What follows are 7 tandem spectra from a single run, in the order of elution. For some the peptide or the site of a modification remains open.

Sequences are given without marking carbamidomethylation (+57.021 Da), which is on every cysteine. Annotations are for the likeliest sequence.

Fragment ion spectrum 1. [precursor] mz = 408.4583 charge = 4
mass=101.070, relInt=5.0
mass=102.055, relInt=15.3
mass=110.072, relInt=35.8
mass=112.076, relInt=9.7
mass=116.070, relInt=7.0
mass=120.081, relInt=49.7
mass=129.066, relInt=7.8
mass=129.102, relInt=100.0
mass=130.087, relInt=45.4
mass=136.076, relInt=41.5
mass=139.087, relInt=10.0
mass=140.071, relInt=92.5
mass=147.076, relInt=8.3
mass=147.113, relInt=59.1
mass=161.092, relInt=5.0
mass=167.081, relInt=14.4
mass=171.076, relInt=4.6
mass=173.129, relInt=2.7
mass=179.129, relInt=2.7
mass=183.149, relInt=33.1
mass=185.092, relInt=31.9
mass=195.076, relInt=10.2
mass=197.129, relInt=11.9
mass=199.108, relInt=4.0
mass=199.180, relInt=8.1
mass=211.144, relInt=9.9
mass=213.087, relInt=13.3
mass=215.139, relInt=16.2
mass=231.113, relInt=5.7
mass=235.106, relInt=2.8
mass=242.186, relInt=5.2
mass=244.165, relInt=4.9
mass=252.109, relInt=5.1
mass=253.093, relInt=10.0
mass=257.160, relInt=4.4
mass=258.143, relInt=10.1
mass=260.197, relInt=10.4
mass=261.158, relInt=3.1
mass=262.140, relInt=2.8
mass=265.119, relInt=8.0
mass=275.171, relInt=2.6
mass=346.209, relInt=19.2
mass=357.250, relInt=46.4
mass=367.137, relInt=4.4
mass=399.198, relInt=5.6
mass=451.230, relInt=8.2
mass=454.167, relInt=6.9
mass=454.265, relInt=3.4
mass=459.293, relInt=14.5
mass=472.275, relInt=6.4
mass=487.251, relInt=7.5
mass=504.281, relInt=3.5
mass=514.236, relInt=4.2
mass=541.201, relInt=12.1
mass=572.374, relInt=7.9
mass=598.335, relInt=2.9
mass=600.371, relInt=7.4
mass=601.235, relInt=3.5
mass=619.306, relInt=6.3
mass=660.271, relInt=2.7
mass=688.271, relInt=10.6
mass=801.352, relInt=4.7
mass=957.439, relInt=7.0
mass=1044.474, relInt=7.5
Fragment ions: 129.102 [y1-H2O]; 147.113 [y1]; 120.081 [imm(F)]; 357.250 [y3]; 130.087 [y1-NH3]; 110.072 [imm(H)]; 102.055 [a1]; 213.087 [b2-H2O]; 260.197 [y2]; 600.371 [y5]; 454.167 [int. SNHD]; 472.275 [y4]; 242.186 [y2-H2O]; 367.137 [int. NHD]; 504.281 [int. DFLK]; 454.265 [y4-H2O]; 179.129 [y3++]
Likeliest peptide: ETSSNHDFLKDPIK - 90%
Modifications: none | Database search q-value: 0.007 | Measured neutral mass: 1629.804 Da | Order taken from the database: E1-L9

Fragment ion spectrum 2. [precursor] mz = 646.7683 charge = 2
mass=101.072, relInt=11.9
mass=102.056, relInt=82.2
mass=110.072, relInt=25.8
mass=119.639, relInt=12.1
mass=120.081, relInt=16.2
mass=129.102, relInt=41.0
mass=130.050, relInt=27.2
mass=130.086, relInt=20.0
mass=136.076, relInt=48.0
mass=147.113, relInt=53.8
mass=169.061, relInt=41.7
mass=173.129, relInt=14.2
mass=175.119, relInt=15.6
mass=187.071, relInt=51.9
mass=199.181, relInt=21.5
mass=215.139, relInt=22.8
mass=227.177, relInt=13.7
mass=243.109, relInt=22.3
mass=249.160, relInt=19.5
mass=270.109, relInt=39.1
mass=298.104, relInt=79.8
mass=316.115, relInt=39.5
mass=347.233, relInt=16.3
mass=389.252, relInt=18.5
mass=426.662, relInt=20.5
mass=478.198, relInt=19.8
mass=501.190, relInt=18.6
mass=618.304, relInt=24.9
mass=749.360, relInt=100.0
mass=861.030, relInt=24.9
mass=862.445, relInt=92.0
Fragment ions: none made
Likeliest peptide: unidentified
Measured neutral mass: 1291.522 Da

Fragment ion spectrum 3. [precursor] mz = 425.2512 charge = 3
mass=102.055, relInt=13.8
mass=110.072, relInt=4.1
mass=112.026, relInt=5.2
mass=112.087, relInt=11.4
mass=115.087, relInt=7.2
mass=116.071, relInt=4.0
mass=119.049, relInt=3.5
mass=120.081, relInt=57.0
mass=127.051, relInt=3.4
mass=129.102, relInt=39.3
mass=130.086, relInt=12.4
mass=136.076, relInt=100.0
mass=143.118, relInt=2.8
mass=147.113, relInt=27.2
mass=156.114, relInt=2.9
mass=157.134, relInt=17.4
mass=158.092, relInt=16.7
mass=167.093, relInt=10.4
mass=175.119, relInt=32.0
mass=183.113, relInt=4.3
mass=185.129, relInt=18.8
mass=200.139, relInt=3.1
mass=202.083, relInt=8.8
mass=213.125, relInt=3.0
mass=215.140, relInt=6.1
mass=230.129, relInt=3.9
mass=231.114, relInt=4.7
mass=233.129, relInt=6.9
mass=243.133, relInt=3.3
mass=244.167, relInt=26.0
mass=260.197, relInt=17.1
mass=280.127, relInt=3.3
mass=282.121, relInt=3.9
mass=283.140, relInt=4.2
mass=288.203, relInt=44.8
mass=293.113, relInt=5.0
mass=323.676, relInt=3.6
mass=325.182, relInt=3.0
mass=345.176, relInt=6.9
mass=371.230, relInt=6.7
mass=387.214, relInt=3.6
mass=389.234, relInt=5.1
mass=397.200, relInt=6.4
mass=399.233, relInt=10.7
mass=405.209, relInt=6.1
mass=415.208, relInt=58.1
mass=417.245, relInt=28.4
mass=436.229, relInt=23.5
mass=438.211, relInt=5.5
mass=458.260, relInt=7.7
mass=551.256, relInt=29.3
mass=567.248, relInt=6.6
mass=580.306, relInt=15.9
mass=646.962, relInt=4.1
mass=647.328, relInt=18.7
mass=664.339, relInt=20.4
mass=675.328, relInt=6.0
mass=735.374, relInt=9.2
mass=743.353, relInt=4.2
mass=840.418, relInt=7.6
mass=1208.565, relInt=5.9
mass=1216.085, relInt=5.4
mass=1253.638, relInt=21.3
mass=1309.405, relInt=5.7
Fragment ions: 129.102 [y1-H2O]; 147.113 [y1]; 260.197 [y2]; 102.055 [imm(E)]; 130.086 [y1-NH3]; 458.260 [b4]; 345.176 [b3]; 371.230 [y3-H2O]; 389.234 [y3]; 213.125 [b2-NH3]
Likeliest peptide: KTDIISNIELK - 85%
Modifications: none | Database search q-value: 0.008 | Measured neutral mass: 1272.732 Da | Order taken from the database: K1-D3, I5-I8

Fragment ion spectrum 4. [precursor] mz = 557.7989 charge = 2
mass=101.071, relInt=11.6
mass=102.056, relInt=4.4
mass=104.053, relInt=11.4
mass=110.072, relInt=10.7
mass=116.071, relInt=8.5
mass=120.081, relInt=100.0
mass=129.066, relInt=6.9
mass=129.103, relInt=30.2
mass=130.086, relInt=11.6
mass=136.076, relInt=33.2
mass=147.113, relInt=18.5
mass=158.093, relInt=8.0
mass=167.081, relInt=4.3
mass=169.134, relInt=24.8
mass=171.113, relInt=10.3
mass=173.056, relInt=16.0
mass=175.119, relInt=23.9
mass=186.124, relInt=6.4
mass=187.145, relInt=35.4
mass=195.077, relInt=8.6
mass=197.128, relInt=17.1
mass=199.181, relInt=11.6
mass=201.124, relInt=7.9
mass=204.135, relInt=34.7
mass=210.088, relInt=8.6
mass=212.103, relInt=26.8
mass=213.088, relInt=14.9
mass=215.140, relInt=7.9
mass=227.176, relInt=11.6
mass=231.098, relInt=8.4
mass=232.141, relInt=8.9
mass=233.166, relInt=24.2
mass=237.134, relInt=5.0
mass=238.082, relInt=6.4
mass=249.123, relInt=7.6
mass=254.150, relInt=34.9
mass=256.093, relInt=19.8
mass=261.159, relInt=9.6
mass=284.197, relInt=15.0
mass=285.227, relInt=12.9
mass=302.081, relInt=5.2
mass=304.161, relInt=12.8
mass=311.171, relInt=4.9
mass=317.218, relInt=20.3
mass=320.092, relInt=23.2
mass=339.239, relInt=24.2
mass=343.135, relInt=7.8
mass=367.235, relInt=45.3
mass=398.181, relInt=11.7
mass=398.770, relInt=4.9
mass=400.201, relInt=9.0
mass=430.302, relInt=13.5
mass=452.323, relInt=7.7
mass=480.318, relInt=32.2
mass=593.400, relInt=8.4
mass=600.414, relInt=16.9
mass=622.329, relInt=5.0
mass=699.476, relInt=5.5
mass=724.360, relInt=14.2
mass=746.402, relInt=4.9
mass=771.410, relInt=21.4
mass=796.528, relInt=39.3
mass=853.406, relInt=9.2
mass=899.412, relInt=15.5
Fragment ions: 129.103 [y1-H2O]; 771.410 [y6]; 147.113 [y1]; 213.088 [b2-H2O]; 130.086 [y1-NH3]; 261.159 [y2]; 231.098 [b2]; 102.056 [a1]
Likeliest peptide: ETIPNWLNK - 70%
Measured neutral mass: 1113.583 Da

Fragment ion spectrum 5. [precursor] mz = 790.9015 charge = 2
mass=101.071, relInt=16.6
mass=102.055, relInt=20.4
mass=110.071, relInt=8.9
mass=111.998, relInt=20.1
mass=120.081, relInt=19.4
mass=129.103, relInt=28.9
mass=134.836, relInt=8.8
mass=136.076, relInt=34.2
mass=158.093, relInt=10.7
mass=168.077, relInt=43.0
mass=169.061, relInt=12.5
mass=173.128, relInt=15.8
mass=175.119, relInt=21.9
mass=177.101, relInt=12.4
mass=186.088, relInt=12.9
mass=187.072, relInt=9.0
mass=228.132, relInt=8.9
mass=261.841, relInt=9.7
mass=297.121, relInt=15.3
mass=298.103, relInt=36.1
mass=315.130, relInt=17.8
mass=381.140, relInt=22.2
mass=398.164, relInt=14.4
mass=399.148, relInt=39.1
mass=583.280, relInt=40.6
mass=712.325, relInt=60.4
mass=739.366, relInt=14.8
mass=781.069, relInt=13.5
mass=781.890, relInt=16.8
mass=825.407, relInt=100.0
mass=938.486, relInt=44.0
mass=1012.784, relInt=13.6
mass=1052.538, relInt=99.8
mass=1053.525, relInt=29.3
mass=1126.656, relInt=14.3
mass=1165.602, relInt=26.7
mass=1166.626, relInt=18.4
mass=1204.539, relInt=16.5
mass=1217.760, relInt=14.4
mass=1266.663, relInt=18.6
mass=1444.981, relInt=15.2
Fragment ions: none made
Likeliest peptide: none found
Measured neutral mass: 1579.788 Da

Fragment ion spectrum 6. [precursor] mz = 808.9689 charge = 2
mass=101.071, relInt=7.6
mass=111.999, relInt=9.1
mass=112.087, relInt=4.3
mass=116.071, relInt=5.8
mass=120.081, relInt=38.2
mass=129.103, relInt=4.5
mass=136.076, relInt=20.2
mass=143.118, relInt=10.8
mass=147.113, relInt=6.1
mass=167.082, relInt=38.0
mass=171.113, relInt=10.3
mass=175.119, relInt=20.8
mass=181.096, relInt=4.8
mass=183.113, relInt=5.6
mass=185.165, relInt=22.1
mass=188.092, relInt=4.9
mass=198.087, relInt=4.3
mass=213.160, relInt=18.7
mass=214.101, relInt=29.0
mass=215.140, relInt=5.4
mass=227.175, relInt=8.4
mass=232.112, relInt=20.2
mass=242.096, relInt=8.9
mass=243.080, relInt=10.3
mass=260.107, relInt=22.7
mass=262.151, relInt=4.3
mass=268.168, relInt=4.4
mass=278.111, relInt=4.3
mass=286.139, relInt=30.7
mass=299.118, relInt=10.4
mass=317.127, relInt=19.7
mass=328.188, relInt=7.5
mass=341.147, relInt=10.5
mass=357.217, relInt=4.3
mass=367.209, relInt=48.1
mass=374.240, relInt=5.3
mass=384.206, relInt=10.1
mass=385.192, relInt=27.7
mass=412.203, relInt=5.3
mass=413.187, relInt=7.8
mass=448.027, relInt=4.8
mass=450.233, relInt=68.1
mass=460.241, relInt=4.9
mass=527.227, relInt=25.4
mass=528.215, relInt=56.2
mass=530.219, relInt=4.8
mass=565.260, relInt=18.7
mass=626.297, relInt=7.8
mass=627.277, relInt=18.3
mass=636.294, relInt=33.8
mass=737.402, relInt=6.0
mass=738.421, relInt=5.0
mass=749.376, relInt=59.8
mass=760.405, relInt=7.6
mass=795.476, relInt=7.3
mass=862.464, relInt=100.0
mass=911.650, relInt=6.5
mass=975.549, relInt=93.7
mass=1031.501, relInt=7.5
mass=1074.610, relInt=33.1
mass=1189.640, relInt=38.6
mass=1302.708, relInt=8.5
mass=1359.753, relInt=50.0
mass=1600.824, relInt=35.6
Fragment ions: none made
Likeliest peptide: none found
Measured neutral mass: 1615.923 Da
Part of the spectrum fits: QMGLDVLLLADSTSR [z=2] - 175.119 [y1]; 260.107 [b2]; 262.151 [y2]; 317.127 [b3]; 450.233 [y4]; 565.260 [y5]; 636.294 [y6]; 749.376 [y7]; 862.464 [y8]; 975.549 [y9]; 1074.610 [y10]; 1189.640 [y11]; 1359.753 [y13]

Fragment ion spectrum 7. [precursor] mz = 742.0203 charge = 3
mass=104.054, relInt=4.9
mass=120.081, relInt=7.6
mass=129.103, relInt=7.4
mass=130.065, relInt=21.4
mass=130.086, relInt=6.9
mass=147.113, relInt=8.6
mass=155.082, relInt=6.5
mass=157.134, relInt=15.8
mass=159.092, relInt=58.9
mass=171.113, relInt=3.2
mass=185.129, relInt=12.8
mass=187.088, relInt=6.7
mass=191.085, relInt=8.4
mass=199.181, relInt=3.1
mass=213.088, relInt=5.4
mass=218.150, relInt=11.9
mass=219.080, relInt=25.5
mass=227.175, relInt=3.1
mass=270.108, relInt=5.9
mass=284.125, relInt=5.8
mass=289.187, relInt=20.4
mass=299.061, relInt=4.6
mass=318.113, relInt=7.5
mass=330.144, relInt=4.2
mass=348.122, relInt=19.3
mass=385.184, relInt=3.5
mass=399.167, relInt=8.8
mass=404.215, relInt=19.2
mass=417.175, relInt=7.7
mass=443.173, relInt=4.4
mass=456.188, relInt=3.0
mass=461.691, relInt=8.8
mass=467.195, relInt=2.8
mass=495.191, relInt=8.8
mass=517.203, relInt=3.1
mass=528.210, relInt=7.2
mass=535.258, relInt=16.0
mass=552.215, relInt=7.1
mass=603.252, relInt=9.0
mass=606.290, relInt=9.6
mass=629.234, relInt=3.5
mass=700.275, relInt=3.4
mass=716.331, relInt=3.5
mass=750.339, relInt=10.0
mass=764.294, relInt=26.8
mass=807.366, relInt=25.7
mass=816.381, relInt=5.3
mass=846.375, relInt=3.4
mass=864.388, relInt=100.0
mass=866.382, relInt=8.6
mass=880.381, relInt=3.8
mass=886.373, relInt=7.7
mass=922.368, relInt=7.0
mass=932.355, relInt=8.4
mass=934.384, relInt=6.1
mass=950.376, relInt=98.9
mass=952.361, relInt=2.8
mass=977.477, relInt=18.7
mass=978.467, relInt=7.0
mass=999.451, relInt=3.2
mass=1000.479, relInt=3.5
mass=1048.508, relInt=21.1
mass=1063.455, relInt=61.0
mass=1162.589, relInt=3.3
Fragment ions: 864.388 [y10]; 950.376 [b8]; 1063.455 [b9]; 159.092 [imm(W)]; 764.294 [b7]; 807.366 [y9]; 219.080 [b2]; 1048.508 [y12]; 289.187 [y3]; 348.122 [b3]; 404.215 [y4]; 977.477 [y11]; 535.258 [y5]; 157.134 [int. IA-CO]; 185.129 [int. IA]; 218.150 [y2]; 750.339 [y8]; 606.290 [y6]; 399.167 [int. PDW]; 495.191 [b4]; 147.113 [y1]; 191.085 [a2]; 932.355 [b8-H2O]; 417.175 [int. FGPD]; 886.373 [b8-CH4SO]; 120.081 [imm(F)]; 318.113 [int. AMD]; 129.103 [y1-H2O]; 552.215 [b5]; 130.086 [y1-NH3]; 155.082 [b2-CH4SO]; 270.108 [int. GPD]; 284.125 [b3-CH4SO]; 213.088 [int. PD]; 104.054 [imm(M)]; 846.375 [y10-H2O]; 999.451 [b9-CH4SO]; 171.113 [int. LG]; 227.175 [int. II]; 199.181 [int. II-CO]; 456.188 [int. GPDW]; 467.195 [a4]
Likeliest peptide: M(ox)AEFGPDWIIALGGGSAMDAAK - 99%
Modifications: oxidation on M1 | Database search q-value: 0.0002 | Measured neutral mass: 2223.039 Da | Order taken from the database: M1-A2, P6-D7, G15-S16

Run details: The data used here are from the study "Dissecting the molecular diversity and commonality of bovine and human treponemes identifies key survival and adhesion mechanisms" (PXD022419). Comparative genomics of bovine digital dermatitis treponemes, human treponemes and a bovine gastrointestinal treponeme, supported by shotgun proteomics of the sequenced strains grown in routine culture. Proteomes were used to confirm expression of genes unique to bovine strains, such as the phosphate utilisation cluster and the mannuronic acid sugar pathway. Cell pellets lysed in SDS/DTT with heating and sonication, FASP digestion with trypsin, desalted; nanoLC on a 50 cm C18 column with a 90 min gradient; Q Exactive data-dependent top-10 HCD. The sample: organism: Treponema pedis; material: cell pellet. Digestion protease: trypsin. MS used: Q Exactive.